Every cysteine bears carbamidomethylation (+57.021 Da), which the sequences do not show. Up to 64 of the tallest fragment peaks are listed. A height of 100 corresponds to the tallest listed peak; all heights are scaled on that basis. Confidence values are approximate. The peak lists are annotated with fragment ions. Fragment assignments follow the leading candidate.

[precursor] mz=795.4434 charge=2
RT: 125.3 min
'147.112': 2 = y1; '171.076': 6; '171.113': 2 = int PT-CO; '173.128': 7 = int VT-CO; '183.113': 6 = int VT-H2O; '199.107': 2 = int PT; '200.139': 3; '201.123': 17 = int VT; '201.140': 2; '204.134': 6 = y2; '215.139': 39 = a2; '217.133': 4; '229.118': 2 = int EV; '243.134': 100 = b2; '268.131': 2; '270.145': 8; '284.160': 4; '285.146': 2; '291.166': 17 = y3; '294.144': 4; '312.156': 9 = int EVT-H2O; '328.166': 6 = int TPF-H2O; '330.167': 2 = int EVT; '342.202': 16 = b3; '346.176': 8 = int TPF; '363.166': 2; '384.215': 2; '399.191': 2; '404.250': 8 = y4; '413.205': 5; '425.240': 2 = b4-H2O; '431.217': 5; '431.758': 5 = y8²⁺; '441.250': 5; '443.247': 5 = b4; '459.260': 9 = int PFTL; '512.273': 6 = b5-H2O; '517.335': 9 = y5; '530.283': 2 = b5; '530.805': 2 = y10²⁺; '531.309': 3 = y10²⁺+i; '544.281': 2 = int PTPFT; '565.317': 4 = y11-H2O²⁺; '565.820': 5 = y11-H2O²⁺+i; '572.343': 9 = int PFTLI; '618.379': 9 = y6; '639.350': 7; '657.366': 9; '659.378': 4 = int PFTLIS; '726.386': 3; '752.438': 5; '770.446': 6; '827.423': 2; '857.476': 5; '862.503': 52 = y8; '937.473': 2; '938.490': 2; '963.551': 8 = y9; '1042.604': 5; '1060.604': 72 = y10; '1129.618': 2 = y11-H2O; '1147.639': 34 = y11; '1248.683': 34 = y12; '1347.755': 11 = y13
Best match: LEVTSPTPFTLISGK
Estimated confidence: almost certain, 99%
PTMs: none | Chemical formula: C73H120N16O23 | Theoretical neutral mass: 1588.8712 Da | Mass error: +0.6 ppm | Share of listed intensity explained: 84% | Species: Bdellovibrio bacteriovorus | Observed mass: 1588.872 Da | Residues the ladder does not order: L1-E2, P8-F9

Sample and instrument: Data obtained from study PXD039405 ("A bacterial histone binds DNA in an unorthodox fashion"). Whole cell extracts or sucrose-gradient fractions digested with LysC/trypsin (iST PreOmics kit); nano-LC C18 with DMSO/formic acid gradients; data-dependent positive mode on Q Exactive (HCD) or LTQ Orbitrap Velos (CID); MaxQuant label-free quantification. Recorded for this sample: organism: Bdellovibrio bacteriovorus; material: cells; extract: whole cell extract; method: Q Exactive, HCD, 120 min gradient. The digesting enzyme was trypsin. The spectra were recorded with HCD fragmentation.